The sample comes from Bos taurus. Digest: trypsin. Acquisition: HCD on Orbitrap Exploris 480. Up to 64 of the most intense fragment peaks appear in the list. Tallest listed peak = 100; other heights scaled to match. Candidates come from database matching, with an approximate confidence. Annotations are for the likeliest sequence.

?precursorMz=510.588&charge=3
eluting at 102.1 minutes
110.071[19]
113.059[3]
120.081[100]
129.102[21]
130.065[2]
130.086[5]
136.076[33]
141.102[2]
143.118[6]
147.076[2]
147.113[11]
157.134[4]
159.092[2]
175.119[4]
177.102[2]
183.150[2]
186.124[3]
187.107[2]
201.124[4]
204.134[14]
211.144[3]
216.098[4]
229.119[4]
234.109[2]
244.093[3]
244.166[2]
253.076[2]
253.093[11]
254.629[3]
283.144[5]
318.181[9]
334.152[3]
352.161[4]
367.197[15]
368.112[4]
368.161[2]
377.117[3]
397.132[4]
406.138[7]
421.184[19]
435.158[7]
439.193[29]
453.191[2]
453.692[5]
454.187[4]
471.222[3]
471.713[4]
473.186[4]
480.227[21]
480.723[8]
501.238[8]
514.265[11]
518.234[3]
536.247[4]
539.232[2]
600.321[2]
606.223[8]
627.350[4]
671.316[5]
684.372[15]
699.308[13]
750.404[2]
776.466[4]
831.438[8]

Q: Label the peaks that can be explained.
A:
147.11,y1 +K
204.13,y2 +G
367.20,y3 +Y
514.27,y4 +F
627.35,y5 +L
684.37,y6 +G
831.44,y7 +F
253.09,b2 +HD
352.16,b3 +V
439.19,b4 +S
536.25,b5 +P
699.31,b6 +Y
129.10,y1-H2O
130.09,y1-NH3
186.12,y2-H2O
187.11,y2-NH3
334.15,b3-H2O
421.18,b4-H2O
518.23,b5-H2O
671.32,a6
318.18,FGL internal
368.16,YFG internal
110.07,imm(H)
120.08,imm(F)
136.08,imm(Y)

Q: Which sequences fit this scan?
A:
- HDVSPYFGLFYGK, probability 0.99

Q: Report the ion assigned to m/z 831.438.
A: The ion y7 accounts for m/z 831.438: the last 7 residues (FGLFYGK), charge 1+.

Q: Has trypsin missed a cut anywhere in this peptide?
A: Missed sites: 0.

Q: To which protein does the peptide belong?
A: SCARB2 protein (SCARB2, A6QQP4), residues 193 to 205.

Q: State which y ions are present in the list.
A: y1, y2, y3, y4, y5, y6 and y7.